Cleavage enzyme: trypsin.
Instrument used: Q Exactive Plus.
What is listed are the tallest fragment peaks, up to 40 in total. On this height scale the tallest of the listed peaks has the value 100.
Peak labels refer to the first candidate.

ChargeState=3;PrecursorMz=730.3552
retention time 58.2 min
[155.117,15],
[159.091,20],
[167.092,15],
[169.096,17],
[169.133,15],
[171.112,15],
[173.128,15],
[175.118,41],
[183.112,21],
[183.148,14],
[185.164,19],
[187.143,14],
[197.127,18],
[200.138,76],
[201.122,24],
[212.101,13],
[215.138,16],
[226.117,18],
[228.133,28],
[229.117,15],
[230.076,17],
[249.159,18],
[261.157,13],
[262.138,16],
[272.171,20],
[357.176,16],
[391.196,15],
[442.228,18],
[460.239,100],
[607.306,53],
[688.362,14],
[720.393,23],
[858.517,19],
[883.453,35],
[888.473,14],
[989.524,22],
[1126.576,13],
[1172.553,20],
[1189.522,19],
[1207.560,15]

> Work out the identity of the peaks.
IG internal: 171.112
SI-CO internal: 173.128
SI-H2O internal: 183.112
a2+: 200.138
SI internal: 201.122
b2+: 228.133
LF internal: 261.157
y2+: 262.138
b3+: 391.196
y7++: 442.228
y4+: 460.239
y5+: 607.306
y6+: 720.393
y7+: 883.453
y10+: 1126.576
b11-H2O+: 1189.522

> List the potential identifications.
NLYYGHDSIGSVYLFPTDK
Chance of being right: 99%
Alternative assignments: -

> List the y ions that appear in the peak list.
y2, y4, y5, y6, y7 and y10.